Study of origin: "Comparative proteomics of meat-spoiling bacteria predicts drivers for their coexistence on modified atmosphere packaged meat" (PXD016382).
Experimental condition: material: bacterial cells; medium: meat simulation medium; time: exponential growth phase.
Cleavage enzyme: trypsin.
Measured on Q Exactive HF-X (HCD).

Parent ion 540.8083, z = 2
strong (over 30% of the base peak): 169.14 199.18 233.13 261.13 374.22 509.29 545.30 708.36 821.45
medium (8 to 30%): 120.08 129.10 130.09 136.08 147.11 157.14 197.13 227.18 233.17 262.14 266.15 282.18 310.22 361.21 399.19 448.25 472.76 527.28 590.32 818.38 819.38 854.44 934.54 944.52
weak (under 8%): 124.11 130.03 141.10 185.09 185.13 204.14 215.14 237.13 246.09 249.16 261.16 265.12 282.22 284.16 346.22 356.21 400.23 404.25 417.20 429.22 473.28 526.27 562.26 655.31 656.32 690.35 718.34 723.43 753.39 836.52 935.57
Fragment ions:
  147.11 y1
  204.14 y2
  404.25 y4
  590.32 y6
  753.39 y7
  854.44 y8
  227.18 b2
  129.10 y1-18
  130.09 y1-17
  310.22 b3-18
  473.28 b4-18
  199.18 a2
  136.08 immonium Y
Leading candidate: LITYADSLGK
Assignment confidence: highly likely, 90%
Modifications: none
Monoisotopic mass: 1079.5863 Da
Share of listed intensity explained: 16%
Measured neutral mass: 1079.602 Da
Residues the ladder does not order: A5-D6, S7-L8